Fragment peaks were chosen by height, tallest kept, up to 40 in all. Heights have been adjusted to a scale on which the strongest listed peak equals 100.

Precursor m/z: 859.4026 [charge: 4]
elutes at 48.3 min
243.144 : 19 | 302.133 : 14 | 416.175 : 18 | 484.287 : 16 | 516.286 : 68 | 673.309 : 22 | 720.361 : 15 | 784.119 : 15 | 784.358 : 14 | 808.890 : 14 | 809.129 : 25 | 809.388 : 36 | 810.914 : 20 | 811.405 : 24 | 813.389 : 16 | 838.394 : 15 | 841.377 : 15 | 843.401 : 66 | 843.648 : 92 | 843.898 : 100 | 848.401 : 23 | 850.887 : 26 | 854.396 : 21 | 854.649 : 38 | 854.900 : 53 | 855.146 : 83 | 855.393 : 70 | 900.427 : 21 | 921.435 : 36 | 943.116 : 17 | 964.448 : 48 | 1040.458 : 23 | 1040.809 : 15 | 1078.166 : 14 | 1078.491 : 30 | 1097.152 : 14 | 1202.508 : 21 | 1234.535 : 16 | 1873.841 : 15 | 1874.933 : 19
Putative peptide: SDVNKEYYTQNMEREISNSDGTRPVGM[Oxidation]LGK
Est. probability: 60%
Alternatives: anything else [40%]
Neutral mass: 3433.581 Da
Fragment annotation: 516.29 is y10++, 921.44 is y24+++, 964.45 is y25+++, 784.12 is y27++++, 1078.17 is y28+++, 808.89 is y28++++, 302.13 is b3, 416.18 is b4, 673.31 is b6, 1202.51 is b20++, 484.29 is y10-CH4SO++, 843.40 is p-CH4SO++++, 854.90 is p-H2O++++, 855.15 is p-NH3++++, 843.65 is p-CH4SO++++ iso1, 843.90 is p-CH4SO++++ iso2, 855.39 is p-NH3++++ iso1, 1078.49 is y28+++ iso1

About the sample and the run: The biological source of the sample is Homo sapiens. For digestion, trypsin was used. Spectra were recorded on Q Exactive HF-X using HCD fragmentation.